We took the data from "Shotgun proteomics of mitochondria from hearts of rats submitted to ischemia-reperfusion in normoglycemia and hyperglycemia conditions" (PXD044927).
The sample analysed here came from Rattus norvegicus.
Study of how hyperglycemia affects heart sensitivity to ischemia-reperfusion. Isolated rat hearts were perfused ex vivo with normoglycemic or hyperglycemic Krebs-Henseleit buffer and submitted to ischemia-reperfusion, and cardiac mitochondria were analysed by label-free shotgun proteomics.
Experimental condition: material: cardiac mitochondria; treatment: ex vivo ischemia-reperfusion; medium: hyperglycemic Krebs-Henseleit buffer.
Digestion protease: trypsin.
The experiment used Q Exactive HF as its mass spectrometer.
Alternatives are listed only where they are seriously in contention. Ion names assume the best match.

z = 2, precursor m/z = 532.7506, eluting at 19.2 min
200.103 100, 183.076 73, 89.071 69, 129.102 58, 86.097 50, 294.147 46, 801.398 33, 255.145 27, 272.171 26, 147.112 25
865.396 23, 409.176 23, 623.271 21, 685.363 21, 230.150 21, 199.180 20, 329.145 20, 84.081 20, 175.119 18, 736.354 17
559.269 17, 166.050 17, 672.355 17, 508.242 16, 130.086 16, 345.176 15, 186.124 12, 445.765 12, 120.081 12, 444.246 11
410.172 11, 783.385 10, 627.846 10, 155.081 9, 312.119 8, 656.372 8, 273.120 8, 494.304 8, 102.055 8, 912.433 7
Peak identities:
147.112: y1 +K
294.147: y2 +M(ox)
409.176: y3 +D
508.242: y4 +V
623.271: y5 +D
736.354: y6 +L
865.396: y7 +E
200.103: b2 +AQ
329.145: b3 +E
129.102: y1-H2O
130.086: y1-NH3
230.150: y2-CH4SO
345.176: y3-CH4SO
444.246: y4-CH4SO
559.269: y5-CH4SO
672.355: y6-CH4SO
801.398: y7-CH4SO
183.076: b2-NH3
312.119: b3-NH3
84.081: K-NH3 immonium
86.097: L/I immonium
102.055: E immonium
Best hit: AQELDVDM(ox)K
Reliability: very high, 99%
Could also be: none close
Molecular formula: C43H73N11O18S
Calculated monoisotopic mass: 1063.4856 Da
Backbone bonds with an ion: 7 of 8
From protein: NADH dehydrogenase [ubiquinone] iron-sulfur protein 8, mitochondrial (Ndufs8, A0A8I6AL00)
Organism: Rattus norvegicus
Measured neutral mass: 1063.487 Da
Stretches of unproven order: A1-Q2